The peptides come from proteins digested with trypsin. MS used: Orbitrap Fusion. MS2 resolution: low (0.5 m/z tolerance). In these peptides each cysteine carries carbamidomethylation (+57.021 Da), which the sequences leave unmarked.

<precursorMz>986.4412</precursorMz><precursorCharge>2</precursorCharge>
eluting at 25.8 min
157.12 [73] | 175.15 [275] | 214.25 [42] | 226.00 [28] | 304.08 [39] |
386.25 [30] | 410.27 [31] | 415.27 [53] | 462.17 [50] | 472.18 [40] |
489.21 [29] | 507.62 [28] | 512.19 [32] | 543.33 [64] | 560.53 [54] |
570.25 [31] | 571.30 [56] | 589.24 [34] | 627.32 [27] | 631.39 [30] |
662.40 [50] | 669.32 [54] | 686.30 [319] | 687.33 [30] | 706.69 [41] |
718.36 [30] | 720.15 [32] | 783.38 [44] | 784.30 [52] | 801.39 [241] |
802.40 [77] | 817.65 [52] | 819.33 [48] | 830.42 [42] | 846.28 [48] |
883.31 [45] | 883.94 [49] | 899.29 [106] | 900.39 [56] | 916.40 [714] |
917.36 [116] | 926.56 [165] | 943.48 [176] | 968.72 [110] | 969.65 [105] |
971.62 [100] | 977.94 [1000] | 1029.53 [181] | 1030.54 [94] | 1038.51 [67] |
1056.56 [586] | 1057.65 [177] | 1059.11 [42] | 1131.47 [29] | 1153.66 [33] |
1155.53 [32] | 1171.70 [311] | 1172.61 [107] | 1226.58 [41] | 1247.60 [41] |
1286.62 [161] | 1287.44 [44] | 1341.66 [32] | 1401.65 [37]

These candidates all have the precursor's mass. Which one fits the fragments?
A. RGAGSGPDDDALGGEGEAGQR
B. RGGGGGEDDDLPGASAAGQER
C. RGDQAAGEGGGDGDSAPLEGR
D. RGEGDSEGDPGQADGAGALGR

It's B: RGGGGGEDDDLPGASAAGQER.

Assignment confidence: 0.99
Interpreted peaks: 157.12 -> y(1)-H2O, 175.15 -> y(1), 214.25 -> b(2), 304.08 -> y(2), 415.27 -> y(3)-NH3, 489.21 -> y(4), 571.30 -> b(7), 631.39 -> y(6), 669.32 -> b(8)-NH3, 686.30 -> b(8), 687.33 -> b(8) M+1, 718.36 -> y(7), 783.38 -> b(9)-H2O, 784.30 -> b(9)-NH3, 801.39 -> b(9), 802.40 -> b(9) M+1, 916.40 -> b(10), 917.36 -> b(10) M+1, 926.56 -> y(10)-NH3, 943.48 -> y(10), 1029.53 -> b(11), 1030.54 -> b(11) M+1, 1038.51 -> y(11)-H2O, 1056.56 -> y(11), 1057.65 -> y(11) M+1, 1153.66 -> y(12)-H2O, 1155.53 -> a(13), 1171.70 -> y(12), 1172.61 -> y(12) M+1, 1226.58 -> a(14), 1286.62 -> y(13), 1287.44 -> y(13) M+1, 1341.66 -> b(15), 1401.65 -> y(14)